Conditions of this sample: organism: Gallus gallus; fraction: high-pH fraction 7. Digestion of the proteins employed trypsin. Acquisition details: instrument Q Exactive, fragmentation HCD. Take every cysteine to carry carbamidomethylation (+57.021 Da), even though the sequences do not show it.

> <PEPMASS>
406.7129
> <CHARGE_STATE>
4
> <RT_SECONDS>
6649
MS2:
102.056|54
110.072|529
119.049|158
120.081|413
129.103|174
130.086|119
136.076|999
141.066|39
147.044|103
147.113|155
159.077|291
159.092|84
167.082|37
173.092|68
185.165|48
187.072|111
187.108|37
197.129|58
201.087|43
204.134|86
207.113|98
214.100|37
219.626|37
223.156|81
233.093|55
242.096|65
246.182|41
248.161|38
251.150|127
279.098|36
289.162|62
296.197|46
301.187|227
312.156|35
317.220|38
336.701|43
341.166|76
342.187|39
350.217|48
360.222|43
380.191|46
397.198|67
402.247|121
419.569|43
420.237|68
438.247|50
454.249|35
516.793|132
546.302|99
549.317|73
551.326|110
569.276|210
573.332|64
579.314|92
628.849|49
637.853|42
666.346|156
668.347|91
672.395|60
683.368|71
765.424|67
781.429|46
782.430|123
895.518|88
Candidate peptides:
#1 YDAELHIVHWNVK (confidence 99%)
Formula: C76H110N20O20
Bonds covered: 11 of 12
Organism: Gallus gallus
Ion assignments:
imm. E	102.056
imm. H	110.072
y(1)-H2O	129.103
y(1)-NH3	130.086
imm. Y	136.076
y(1)	147.113
internal-DA-CO	159.077
imm. W	159.092
internal-AE-CO	173.092
internal-DA	187.072
internal-AE	201.087
internal-LH-CO	223.156
y(2)	246.182
internal-LH	251.150
b(2)	279.098
y(5)^2+	342.187
internal-HIV	350.217
y(3)	360.222
internal-ELH	380.191
y(8)^2+	516.793
y(4)	546.302
y(9)^2+	573.332
y(10)-H2O^2+	628.849
y(10)^2+	637.853
y(5)-NH3	666.346
y(5)	683.368
y(6)	782.430
y(7)	895.518